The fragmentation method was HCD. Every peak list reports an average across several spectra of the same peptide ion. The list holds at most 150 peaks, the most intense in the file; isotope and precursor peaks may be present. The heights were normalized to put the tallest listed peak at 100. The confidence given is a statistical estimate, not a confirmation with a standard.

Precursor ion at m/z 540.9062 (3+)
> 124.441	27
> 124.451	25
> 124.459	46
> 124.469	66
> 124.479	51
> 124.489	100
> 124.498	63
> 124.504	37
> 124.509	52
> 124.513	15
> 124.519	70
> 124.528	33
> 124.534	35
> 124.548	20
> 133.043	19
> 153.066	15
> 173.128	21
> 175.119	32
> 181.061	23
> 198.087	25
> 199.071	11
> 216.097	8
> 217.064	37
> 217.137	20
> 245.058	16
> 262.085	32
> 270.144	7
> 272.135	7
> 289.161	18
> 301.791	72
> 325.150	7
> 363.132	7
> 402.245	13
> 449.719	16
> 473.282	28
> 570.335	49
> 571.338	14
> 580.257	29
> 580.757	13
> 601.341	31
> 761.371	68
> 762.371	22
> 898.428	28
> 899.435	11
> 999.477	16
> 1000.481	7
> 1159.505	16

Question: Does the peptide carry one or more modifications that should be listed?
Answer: Yes, the following: oxidation on M1, carbamidomethylation on C5 and carbamidomethylation on C8.

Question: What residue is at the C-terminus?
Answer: Arginine [R].

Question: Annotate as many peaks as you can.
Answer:
175.12 → y1 +R
289.16 → y2 +N
402.25 → y3 +I
473.28 → y4 +A
601.34 → y5 +Q
761.37 → y6 +C[Carbamidomethyl]
898.43 → y7 +H
449.72 → y7^2+
999.48 → y8 +T
1159.51 → y9 +C[Carbamidomethyl]
580.26 → y9^2+
262.09 → b2 +M[Oxidation]N
363.13 → b3 +T
272.14 → y2-17
198.09 → b2-64
245.06 → b2-17
133.04 → Imm-C(cam)
580.76 → y9^2+ iso1
762.37 → y6 iso1
899.44 → y7 iso1
1000.48 → y8 iso1

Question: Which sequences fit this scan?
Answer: M[Oxidation]NTVC[Carbamidomethyl]THC[Carbamidomethyl]QAINR (firm, 99%)

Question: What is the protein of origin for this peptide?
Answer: Thioredoxin 2 (trxC, P0AGG4), residues 1 to 13.

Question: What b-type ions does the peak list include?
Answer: b2 and b3.

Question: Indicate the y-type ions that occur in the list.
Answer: y1, y2, y3, y4, y5, y6, y7, y8 and y9.

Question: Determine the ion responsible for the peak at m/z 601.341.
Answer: The ion y5 accounts for m/z 601.341: the last 5 residues (QAINR), charge 1+.